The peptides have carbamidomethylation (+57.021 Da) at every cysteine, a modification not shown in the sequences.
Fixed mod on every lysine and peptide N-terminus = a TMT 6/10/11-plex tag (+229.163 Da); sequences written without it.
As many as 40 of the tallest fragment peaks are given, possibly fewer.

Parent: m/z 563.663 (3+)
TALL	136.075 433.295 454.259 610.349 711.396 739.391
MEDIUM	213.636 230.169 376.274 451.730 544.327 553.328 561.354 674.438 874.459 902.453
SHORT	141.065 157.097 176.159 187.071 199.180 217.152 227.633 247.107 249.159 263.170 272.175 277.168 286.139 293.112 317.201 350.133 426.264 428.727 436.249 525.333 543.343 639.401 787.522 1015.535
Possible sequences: not identified
Precursor neutral mass: 1687.967 Da

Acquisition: Protease for the digest: trypsin. Instrument = Q Exactive HF. Fragment m/z values are singly charged equivalents where a charge could be assigned, and as recorded otherwise.